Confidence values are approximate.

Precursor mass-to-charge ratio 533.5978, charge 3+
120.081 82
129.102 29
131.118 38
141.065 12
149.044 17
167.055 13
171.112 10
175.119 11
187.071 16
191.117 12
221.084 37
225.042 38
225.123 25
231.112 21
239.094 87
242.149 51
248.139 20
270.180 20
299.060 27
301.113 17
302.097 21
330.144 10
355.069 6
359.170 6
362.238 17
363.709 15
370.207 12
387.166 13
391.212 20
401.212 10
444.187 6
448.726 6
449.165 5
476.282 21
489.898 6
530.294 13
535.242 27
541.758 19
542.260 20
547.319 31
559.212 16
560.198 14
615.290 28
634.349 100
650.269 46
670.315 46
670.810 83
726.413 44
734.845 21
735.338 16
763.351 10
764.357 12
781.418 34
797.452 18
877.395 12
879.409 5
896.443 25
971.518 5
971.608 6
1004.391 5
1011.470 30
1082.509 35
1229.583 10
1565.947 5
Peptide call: LQQFADDFSANKSK (prob. 0.99)
Modified residues: none
Calculated monoisotopic mass: 1597.7736 Da
Intensity explained: 53%
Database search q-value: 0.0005
Stretches of unproven order: L1-Q2, K12-K14
Peak labels: immonium F at 120.08, y1-H2O at 129.10, internal-AD at 187.07, b2-NH3 at 225.12, b2 at 242.15, internal-ADD at 302.10, y3 at 362.24, b3 at 370.21, y7++ at 391.21, internal-SANK at 401.21, y8++ at 448.73, internal-FADD at 449.17, y4 at 476.28, y5-NH3 at 530.29, y10++ at 541.76, y10++ isotope at 542.26, y5 at 547.32, y11++ at 615.29, y6 at 634.35, y12-H2O++ at 670.32, y12-NH3++ at 670.81, y7 at 781.42, y8 at 896.44, y9 at 1011.47, y10 at 1082.51, y11 at 1229.58

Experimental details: This one is from Spironucleus salmonicida. Native anti-HA co-immunoprecipitation from wild-type and HA-CHC transgenic S. salmonicida trophozoites without cross-linking; SDS-PAGE, Instant blue staining, in-gel trypsin digestion; label-free LC-MS/MS on Orbitrap Fusion Lumos; Scaffold spectral-count filtering. Sample details: extract: native anti-HA co-immunoprecipitation eluate. Digestion of the proteins employed trypsin. Instrument of acquisition: Orbitrap Fusion Lumos.